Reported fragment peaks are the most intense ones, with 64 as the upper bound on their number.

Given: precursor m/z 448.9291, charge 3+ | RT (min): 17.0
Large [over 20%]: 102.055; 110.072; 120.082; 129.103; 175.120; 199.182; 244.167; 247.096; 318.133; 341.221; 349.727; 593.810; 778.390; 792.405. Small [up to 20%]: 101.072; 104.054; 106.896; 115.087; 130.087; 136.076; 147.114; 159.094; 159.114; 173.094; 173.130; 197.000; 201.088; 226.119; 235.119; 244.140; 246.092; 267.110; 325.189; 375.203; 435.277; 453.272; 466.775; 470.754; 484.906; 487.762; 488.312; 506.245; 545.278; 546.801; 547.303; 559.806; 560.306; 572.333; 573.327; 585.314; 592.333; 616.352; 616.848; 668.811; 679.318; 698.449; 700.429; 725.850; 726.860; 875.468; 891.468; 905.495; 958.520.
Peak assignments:
147.114,y_1 +K
244.167,y_2 +P
341.221,y_3 +P
466.775,y_9(2+)
559.806,y_11(2+) +GE
616.352,y_12(2+) +L
792.405,b_8
905.495,b_9 +L
129.103,y_1-H2O
130.087,y_1-NH3
199.182,a_2
102.055,imm(E)
110.072,imm(H)
560.306,y_11(2+) iso1
616.848,y_12(2+) iso1
Shortlist:
* LLGEHGNALVPPK [secure, 99%]
Modifications: none; Molecular formula: C61H101N17O17; Bonds covered: 8 of 12; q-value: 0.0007; Species: Acididesulfobacillus acetoxydans; Observed mass: 1343.765 Da

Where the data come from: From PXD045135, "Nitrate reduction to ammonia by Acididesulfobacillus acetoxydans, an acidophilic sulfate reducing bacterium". The sample is from Acididesulfobacillus acetoxydans. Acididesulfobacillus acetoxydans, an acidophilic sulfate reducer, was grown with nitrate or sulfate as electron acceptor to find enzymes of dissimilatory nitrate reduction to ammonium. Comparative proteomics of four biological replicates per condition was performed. Proteolysis: trypsin. MS instrument: Orbitrap Exploris 480 | fragmentation: HCD.